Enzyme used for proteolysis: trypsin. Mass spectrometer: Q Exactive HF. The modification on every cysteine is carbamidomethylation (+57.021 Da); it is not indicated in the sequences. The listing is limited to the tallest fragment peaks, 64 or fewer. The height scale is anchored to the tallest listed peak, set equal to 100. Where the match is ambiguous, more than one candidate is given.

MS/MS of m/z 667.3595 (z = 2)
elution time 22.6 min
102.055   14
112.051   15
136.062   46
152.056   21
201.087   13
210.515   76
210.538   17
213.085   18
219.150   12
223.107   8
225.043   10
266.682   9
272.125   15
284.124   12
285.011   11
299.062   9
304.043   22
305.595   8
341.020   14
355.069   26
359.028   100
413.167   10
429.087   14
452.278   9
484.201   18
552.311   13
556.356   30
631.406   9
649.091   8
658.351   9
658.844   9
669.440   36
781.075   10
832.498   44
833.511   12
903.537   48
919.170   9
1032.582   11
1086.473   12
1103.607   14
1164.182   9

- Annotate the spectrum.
  102.055 -> a1+, 213.085 -> b2-H2O+, 272.125 -> int(AEA), 284.124 -> b3-H2O+, 413.167 -> b4-H2O+, 452.278 -> y8++, 484.201 -> b5-H2O+, 552.311 -> y10++, 556.356 -> y5+, 658.351 -> precursor-H2O++, 658.844 -> precursor-NH3++, 669.440 -> y6+, 832.498 -> y7+, 903.537 -> y8+, 1032.582 -> y9+, 1103.607 -> y10+

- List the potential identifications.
  * ETAEAYIGRPVK [0.99]

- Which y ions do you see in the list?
  y5, y6, y7, y8, y9 and y10.

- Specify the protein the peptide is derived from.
  Heat shock protein (TGME49_251780, A0A125YYP6), residues 230 to 241.